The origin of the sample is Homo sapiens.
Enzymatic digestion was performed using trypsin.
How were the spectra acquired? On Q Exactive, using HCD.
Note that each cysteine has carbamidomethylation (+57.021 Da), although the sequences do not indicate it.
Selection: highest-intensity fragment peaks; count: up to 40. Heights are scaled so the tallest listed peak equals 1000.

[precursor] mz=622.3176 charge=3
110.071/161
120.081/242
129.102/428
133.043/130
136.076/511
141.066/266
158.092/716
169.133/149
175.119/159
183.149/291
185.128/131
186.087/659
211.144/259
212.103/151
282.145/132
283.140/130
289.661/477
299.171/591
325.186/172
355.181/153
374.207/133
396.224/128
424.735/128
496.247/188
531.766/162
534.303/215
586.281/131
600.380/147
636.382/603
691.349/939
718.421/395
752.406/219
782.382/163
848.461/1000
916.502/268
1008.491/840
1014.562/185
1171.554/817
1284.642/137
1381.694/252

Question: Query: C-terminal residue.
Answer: K, that is, lysine.

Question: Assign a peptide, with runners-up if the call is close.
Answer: NALANPLYCPDYRIGK (firm)

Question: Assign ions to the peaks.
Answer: 848.461 = y7; 691.349 = y11²⁺; 1008.491 = y8; 1171.554 = y9; 158.092 = a2; 186.087 = b2; 636.382 = y5; 299.171 = b3; 136.076 = imm(Y); 129.102 = y1-H2O; 183.149 = internal-PL-CO; 211.144 = internal-PL; 1381.694 = y11; 325.186 = internal-NPL; 212.103 = internal-NP; 1284.642 = y10; 374.207 = internal-PLY; 282.145 = b3-NH3; 586.281 = y9²⁺; 185.128 = internal-AL; 133.043 = imm(C(cam)); 283.140 = internal-ANP; 396.224 = internal-LANP; 424.735 = y7²⁺

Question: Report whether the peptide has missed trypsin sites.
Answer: The peptide has 1, after R13.

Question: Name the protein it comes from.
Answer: Cytochrome b-c1 complex subunit 2, mitochondrial (UQCRC2, P22695), residues 184 to 199.

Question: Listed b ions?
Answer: b2 and b3.

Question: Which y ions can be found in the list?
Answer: y5, y7, y8, y9, y10 and y11.